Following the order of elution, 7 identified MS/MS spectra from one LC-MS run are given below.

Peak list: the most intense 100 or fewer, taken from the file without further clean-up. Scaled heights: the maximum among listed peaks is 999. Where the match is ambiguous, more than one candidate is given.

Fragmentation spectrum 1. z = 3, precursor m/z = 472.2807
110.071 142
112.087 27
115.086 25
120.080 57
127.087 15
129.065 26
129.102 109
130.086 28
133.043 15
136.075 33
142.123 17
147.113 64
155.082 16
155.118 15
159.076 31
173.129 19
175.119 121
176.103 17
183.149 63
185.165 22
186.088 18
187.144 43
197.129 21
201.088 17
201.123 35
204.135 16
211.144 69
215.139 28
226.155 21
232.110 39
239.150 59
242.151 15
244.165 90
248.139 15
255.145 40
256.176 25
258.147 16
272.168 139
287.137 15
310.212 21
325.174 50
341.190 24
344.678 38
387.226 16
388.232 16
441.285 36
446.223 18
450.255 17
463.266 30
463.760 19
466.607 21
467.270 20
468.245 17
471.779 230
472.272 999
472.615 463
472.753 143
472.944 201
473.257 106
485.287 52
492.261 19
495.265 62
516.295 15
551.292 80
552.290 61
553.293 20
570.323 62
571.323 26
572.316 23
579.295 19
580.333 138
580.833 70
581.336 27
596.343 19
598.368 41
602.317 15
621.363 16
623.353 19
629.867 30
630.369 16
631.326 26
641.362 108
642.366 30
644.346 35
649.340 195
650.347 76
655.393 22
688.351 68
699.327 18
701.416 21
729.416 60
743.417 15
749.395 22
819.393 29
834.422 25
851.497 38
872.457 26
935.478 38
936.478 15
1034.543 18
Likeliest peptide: VRPYQVELVRR [0.99]
PTMs: none
Chemical formula: C63H107N21O16
Matched intensity: 12%
Residues whose order the peaks leave open: V1-R2, P3-Y4, L8-R10
What each peak is: 112.087 is imm R-NH3; 120.080 is b2-NH3++; 136.075 is imm Y; 175.119 is y1; 239.150 is b2-NH3; 256.176 is b2; 387.226 is y9+++; 466.607 is precursor-NH3+++; 516.295 is b4; 580.333 is y9++; 580.833 is y9++ M+1; 581.336 is y9++ M+2; 644.346 is b5; 655.393 is y5-NH3; 743.417 is b6; 872.457 is b7
Probable second peptide in the scan: KAGLAEAPLVTGQPGPGHGK, 4+, precursor 472.01. Ions: 147.113 is y1; 204.135 is y2; 341.190 is y3; 495.265 is y5; 552.290 is y6; 570.323 is b6; 641.362 is b7; 649.340 is y7; 834.422 is y9; 851.497 is b9

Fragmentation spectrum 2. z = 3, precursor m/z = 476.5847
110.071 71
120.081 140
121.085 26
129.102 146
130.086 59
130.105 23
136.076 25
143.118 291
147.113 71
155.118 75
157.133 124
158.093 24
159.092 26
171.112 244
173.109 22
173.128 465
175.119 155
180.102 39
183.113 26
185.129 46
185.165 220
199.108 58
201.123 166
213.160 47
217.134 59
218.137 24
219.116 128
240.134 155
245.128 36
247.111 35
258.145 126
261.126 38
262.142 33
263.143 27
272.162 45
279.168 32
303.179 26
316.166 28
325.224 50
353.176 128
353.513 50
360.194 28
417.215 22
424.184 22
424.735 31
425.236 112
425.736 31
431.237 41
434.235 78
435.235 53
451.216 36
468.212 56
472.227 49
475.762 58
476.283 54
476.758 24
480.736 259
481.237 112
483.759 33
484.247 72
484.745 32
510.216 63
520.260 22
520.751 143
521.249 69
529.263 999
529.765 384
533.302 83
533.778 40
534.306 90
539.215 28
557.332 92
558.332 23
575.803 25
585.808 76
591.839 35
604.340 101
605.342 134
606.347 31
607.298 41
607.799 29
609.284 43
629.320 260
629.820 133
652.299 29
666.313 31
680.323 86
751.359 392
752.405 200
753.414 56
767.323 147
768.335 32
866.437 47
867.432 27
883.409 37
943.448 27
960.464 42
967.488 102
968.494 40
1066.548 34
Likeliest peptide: GLSLPPAC[+57.0215]TRAER [0.90]
PTMs: carbamidomethylation on C8
Chemical formula: C59H102N20O19S
Matched intensity: 39%
Residues whose order the peaks leave open: G1-L2, P6-E12
What each peak is: 143.118 is a2; 158.093 is y1-NH3; 171.112 is b2; 175.119 is y1; 240.134 is b3-H2O; 258.145 is b3; 472.227 is y8-NH3++; 480.736 is y8++; 481.237 is y8++ M+1; 520.260 is y9-H2O++; 520.751 is y9-NH3++; 521.249 is y9-NH3++ M+1; 529.263 is y9++; 529.765 is y9++ M+1; 585.808 is y10++; 629.320 is y11++; 629.820 is y11++ M+1; 943.448 is y8-NH3; 960.464 is y8

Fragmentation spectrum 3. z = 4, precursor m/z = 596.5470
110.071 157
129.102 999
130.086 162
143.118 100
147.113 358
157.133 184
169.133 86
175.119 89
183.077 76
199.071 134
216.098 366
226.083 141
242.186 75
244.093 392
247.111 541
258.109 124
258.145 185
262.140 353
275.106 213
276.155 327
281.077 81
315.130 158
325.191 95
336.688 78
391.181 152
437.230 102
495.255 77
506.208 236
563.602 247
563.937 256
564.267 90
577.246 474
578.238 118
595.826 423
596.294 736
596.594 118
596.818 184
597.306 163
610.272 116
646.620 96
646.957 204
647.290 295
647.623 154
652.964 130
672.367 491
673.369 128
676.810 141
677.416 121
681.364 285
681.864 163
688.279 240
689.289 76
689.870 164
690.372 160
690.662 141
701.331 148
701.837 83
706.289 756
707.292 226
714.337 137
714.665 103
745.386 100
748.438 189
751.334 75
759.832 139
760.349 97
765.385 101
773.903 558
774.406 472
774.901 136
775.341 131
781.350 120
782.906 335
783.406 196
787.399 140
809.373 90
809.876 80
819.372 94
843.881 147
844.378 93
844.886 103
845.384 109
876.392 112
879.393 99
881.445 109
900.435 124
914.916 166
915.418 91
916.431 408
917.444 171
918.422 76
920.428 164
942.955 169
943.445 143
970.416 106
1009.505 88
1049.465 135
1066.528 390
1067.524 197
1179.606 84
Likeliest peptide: EGALKPVAVNREDQGLEADDEK [0.99]
PTMs: none
Chemical formula: C99H163N29O39
Matched intensity: 37%
Residues whose order the peaks leave open: E1-A3, L4-K5, P6-A8, N10-Q14
What each peak is: 129.102 is y1-H2O; 130.086 is y1-NH3; 147.113 is y1; 258.109 is b3; 258.145 is y2-H2O; 276.155 is y2; 391.181 is y3; 506.208 is y4; 577.246 is y5; 681.364 is b13-H2O++; 681.864 is b13-H2O++ M+1; 688.279 is y6-H2O; 706.289 is y6; 707.292 is y6 M+1; 745.386 is b14-H2O++; 748.438 is b8-H2O; 759.832 is y13++; 773.903 is b15-H2O++; 774.406 is b15-H2O++ M+1; 774.901 is b15-H2O++ M+2; 782.906 is b15++; 783.406 is b15++ M+1; 809.373 is y14++; 809.876 is y14++ M+1; 819.372 is y7; 876.392 is y8; 942.955 is y17++

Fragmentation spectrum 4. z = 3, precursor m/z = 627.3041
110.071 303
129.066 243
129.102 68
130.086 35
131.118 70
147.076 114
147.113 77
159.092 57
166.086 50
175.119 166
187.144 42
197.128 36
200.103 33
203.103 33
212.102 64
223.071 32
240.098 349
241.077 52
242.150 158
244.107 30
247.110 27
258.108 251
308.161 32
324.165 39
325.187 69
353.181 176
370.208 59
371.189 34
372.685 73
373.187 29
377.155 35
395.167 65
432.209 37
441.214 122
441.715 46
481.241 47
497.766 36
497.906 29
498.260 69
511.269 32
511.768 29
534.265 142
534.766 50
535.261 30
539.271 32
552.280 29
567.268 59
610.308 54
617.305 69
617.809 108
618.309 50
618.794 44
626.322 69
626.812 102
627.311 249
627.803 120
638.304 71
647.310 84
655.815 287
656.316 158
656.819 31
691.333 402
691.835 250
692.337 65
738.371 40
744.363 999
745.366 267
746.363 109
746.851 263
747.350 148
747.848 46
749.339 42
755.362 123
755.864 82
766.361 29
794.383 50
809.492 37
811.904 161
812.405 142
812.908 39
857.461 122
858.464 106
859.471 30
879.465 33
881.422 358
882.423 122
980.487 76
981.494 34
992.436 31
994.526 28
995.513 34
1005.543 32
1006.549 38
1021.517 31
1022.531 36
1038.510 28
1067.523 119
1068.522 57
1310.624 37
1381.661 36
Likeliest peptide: EQLQAGWSVHPGAQTDR [0.99]
PTMs: none
Chemical formula: C80H122N26O27
Matched intensity: 72%
Residues whose order the peaks leave open: E1-Q2, G6-W7, G12-D16
What each peak is: 110.071 is imm H; 129.066 is internal AG; 159.092 is imm W; 175.119 is y1; 200.103 is internal QA; 240.098 is b2-H2O; 242.150 is internal QL; 244.107 is internal GW; 258.108 is b2; 324.165 is internal SVH; 353.181 is b3-H2O; 370.208 is internal QLQ; 371.189 is b3; 372.685 is y7++; 373.187 is internal WSV; 432.209 is y8-H2O++; 441.214 is y8++; 441.715 is y8++ M+1; 481.241 is b4-H2O; 534.265 is y10++; 534.766 is y10++ M+1; 552.280 is b5-H2O; 617.305 is b11++; 618.794 is y11-NH3++; 647.310 is y6; 655.815 is y12++; 656.316 is y12++ M+1; 656.819 is y12++ M+2; 691.333 is y13++; 691.835 is y13++ M+1; 692.337 is y13++ M+2; 744.363 is y7; 745.366 is y7 M+1; 746.363 is y7 M+2; 746.851 is y14-NH3++; 747.350 is y14-NH3++ M+1; 747.848 is y14-NH3++ M+2; 755.362 is y14++; 755.864 is y14++ M+1; 811.904 is y15++; 812.405 is y15++ M+1; 812.908 is y15++ M+2; 881.422 is y8; 882.423 is y8 M+1; 980.487 is y9; 981.494 is y9 M+1; 1067.523 is y10; 1068.522 is y10 M+1; 1310.624 is y12; 1381.661 is y13

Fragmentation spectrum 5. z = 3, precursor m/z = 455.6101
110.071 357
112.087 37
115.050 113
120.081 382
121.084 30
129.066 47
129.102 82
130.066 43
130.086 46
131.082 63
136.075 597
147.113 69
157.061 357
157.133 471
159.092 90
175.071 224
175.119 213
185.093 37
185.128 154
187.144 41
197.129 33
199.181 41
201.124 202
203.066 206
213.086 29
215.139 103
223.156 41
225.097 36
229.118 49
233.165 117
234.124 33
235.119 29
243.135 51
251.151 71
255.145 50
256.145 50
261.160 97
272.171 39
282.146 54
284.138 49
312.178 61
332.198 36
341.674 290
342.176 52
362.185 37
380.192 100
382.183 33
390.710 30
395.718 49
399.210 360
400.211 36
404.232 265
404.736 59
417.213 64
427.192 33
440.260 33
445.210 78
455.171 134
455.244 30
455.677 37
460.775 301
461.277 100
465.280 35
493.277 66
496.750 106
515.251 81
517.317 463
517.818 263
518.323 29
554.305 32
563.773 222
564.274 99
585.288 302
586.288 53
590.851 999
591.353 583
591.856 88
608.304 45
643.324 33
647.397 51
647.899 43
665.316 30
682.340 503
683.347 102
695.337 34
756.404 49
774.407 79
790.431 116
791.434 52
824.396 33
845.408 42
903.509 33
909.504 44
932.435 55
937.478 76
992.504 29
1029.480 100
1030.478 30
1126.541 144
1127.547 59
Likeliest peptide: ALFLIPRNPAPR [0.99]
PTMs: none
Chemical formula: C64H105N19O14
Matched intensity: 41%
Residues whose order the peaks leave open: P6-R7, P9-A10
What each peak is: 112.087 is imm R-NH3; 120.081 is imm F; 121.084 is imm F M+1; 157.133 is a2; 175.119 is y1; 185.128 is b2; 255.145 is y2-NH3; 272.171 is y2; 332.198 is b3; 380.192 is internal NPAP; 395.718 is y7-NH3++; 404.232 is y7++; 404.736 is y7++ M+1; 440.260 is y4; 460.775 is y8++; 461.277 is y8++ M+1; 517.317 is y9++; 517.818 is y9++ M+1; 518.323 is y9++ M+2; 554.305 is y5; 590.851 is y10++; 591.353 is y10++ M+1; 591.856 is y10++ M+2; 647.397 is y11++; 647.899 is y11++ M+1; 790.431 is y7-NH3; 791.434 is y7-NH3 M+1; 903.509 is y8-NH3

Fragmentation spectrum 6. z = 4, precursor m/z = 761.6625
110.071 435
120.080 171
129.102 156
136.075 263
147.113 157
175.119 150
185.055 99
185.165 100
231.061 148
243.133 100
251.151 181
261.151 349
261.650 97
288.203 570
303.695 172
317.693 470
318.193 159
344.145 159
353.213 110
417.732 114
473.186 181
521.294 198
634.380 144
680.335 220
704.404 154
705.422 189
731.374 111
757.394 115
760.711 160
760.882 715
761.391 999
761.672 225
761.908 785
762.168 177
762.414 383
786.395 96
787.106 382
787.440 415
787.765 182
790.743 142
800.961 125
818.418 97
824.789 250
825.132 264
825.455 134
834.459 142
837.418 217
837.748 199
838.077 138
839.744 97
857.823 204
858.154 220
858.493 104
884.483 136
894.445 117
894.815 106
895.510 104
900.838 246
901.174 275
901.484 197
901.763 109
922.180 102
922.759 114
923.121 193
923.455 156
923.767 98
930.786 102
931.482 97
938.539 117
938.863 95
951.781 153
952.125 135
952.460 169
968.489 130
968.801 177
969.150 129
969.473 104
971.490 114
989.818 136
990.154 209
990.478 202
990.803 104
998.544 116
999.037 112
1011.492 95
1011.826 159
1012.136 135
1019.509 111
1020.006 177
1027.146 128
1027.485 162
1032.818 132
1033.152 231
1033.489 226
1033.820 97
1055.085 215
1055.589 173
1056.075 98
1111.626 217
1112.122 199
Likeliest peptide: DDLEVIHLIEEHQLVREHLLTNHLK [0.99]
PTMs: none
Chemical formula: C135H219N39O41
Matched intensity: 25%
Residues whose order the peaks leave open: E10-H12, L14-L24
What each peak is: 110.071 is imm H; 129.102 is y1-H2O; 147.113 is y1; 231.061 is b2; 344.145 is b3; 473.186 is b4; 757.394 is precursor-NH3++++; 786.395 is b13++; 787.106 is y19+++; 787.440 is y19+++ M+1; 800.961 is y13++; 824.789 is y20+++; 857.823 is y21+++; 858.154 is y21+++ M+1; 858.493 is y21+++ M+2; 900.838 is y22+++; 901.174 is y22+++ M+1; 938.539 is y23+++; 998.544 is y16++; 999.037 is y16++ M+1; 1055.085 is y17++; 1055.589 is y17++ M+1; 1111.626 is y18++; 1112.122 is y18++ M+1

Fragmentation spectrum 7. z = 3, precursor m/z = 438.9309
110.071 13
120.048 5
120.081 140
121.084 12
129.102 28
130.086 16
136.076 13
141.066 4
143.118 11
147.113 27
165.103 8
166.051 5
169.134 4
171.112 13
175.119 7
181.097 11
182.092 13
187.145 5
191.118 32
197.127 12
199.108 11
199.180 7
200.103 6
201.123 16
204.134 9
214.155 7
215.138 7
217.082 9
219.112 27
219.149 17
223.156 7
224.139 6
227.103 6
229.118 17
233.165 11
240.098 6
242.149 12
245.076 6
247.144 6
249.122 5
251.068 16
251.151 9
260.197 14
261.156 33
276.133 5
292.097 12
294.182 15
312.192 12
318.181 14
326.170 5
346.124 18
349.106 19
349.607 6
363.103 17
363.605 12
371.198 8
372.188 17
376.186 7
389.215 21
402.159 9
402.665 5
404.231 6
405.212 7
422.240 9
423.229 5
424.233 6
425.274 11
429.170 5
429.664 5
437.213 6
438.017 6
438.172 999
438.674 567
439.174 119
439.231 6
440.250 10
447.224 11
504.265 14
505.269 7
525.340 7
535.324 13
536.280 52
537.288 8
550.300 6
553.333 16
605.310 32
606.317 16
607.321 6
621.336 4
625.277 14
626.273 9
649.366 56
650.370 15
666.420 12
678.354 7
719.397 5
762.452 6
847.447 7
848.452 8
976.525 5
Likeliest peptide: QLPTLILFQGGK [0.99]
PTMs: none
Chemical formula: C62H103N15O16
Matched intensity: 19%
Residues whose order the peaks leave open: Q1-L2, P3-L5
What each peak is: 120.081 is imm F; 121.084 is imm F M+1; 129.102 is y1-H2O; 130.086 is y1-NH3; 147.113 is y1; 204.134 is y2; 214.155 is a2; 224.139 is b2-H2O; 242.149 is b2; 261.156 is y3; 294.182 is internal LPT-H2O; 312.192 is internal LPT; 372.188 is y4-NH3; 389.215 is y4; 422.240 is b4-H2O; 423.229 is b4-NH3; 425.274 is internal LPTL; 525.340 is a5; 535.324 is b5-H2O; 536.280 is y5; 537.288 is y5 M+1; 553.333 is b5; 649.366 is y6; 650.370 is y6 M+1; 666.420 is b6; 762.452 is y7

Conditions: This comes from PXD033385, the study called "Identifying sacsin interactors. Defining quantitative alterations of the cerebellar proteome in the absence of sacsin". Organisms in this study: Homo sapiens and Mus musculus. Experimental condition: strain: C57BL/6; material: cerebellum; genotype: wild type; extract: whole tissue lysate (8 M urea); method: Orbitrap Exploris 480. Enzyme used for proteolysis: trypsin. The fragmentation method was HCD.